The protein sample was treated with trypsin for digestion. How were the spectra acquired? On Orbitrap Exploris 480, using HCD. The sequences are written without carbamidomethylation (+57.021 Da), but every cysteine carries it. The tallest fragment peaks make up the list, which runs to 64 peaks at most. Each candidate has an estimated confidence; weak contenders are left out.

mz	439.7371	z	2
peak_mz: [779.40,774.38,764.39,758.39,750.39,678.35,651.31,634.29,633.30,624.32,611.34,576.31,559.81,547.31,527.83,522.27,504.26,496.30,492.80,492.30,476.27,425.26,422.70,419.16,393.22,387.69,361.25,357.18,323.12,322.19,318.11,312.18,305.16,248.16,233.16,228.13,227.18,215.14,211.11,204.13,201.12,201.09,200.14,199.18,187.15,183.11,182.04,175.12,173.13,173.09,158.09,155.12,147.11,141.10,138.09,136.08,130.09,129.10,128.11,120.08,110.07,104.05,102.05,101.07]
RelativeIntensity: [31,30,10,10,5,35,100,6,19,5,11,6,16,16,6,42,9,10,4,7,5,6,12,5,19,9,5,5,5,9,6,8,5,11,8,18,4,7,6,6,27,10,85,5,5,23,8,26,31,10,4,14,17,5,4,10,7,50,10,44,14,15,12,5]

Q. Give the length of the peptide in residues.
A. Length: 8 residues.

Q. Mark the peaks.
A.
104.05  M immonium
129.10  y1-H2O
130.09  y1-NH3
147.11  y1
173.13  a2
183.11  b2-H2O
201.12  b2
248.16  y2
318.11  int. MAD
361.25  y3
419.16  int. TMAD
476.27  y4
547.31  y5
678.35  y6
779.40  y7

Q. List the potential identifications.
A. VTMADITK
Confidence: 99%

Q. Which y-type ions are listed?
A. y1, y2, y3, y4, y5, y6 and y7.

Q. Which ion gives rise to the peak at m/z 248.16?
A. Ion y2 is the peak at m/z 248.16: the last 2 residues (TK), charge 1+.

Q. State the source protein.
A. Elongation factor Ts (tsf, Q8A0Z3, Bacteroides thetaiotaomicron), residues 3 to 10 (other genes whose proteins hold it: 2).